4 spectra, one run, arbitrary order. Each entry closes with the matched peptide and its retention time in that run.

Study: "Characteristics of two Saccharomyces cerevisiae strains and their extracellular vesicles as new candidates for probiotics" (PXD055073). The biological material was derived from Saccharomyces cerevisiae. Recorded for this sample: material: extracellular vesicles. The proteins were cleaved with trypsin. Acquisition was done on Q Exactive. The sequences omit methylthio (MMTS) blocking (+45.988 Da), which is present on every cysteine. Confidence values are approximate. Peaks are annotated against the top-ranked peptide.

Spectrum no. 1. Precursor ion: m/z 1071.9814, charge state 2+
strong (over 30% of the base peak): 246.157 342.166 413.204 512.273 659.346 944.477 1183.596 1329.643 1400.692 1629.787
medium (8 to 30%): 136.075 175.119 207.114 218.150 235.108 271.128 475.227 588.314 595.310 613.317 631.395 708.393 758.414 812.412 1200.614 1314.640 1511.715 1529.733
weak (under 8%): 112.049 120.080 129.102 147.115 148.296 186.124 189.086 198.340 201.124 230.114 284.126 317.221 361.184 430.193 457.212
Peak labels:
120.08 imm. F
129.10 y1-H2O+
136.08 imm. Y
147.12 y1+
201.12 y2-NH3+
207.11 a2+
218.15 y2+
235.11 b2+
317.22 y3+
595.31 y5+
708.39 y6+
1183.60 y10+
1314.64 y11+
1511.72 y13-H2O+
1529.73 y13+
Assignment: SFYSENTMFNDVIDYVAK
Probability correct: 0.99
RT (min): 80.2

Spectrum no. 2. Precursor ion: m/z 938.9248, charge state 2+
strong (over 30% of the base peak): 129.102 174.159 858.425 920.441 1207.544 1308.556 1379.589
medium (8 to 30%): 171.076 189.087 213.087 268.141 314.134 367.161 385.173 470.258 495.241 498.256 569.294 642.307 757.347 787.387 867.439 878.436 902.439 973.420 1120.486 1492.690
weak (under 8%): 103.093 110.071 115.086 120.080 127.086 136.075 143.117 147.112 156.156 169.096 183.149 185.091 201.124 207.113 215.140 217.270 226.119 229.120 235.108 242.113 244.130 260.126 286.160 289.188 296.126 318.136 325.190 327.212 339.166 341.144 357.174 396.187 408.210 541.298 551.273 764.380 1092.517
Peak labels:
120.08 imm. F
129.10 y1-H2O+
147.11 y1+
185.09 a2+
213.09 b2+
242.11 internal ATS-H2O
260.13 internal ATS
296.13 b3-H2O+
314.13 b3+
357.17 a4+
367.16 b4-H2O+
385.17 b4+
408.21 y4+
470.26 a5+
495.24 y5+
498.26 b5+
541.30 a6+
551.27 b6-H2O+
569.29 b6+
642.31 y6+
757.35 y7+
973.42 y9+
1120.49 y10+
1308.56 y12+
1379.59 y13+
1492.69 y14+
Assignment: PDTALATSFSEDFSSSSK
Probability correct: 0.99
RT (min): 45.5

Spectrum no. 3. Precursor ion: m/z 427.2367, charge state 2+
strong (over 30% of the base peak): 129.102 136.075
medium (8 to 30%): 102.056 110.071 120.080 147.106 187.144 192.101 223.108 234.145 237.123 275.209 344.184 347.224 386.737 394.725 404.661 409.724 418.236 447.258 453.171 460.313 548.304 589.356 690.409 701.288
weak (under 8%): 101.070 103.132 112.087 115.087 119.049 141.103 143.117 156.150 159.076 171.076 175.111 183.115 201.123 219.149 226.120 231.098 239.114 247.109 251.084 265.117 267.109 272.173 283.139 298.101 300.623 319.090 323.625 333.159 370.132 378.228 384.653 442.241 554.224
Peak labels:
102.06 imm. E
129.10 y1-H2O+
136.08 imm. Y
234.15 y2+
237.12 a2+
247.11 b2-H2O+
265.12 b2+
344.18 internal TEI
347.22 y3+
418.24 prec-H2O++
460.31 y4+
589.36 y5+
690.41 y6+
Assignment: YTEILSK
Probability correct: 0.98
RT (min): 13.9

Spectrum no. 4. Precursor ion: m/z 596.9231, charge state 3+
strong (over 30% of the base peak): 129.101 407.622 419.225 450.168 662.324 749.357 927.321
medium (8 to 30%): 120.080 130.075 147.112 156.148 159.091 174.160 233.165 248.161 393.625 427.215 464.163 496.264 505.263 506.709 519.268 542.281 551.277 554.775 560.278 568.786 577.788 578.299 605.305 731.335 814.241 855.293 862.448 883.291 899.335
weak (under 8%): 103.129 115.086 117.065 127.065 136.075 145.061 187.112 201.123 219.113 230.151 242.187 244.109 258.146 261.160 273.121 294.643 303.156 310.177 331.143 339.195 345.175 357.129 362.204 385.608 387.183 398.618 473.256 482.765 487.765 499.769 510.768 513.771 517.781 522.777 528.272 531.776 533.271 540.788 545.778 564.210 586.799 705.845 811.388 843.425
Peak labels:
129.10 y1-H2O+
147.11 y1+
159.09 imm. W
230.15 y2-H2O+
248.16 y2+
258.15 internal ISG
273.12 internal GNT
294.64 y5-NH3++
303.16 y5++
331.14 internal SGW
345.18 y3-NH3+
362.20 y3+
419.23 y4+
605.31 y5+
662.32 y6+
749.36 y7+
814.24 b8+
862.45 y8+
927.32 b9+
Assignment: CASAGTQCLISGWGNTK
Probability correct: 0.99
RT (min): 46.4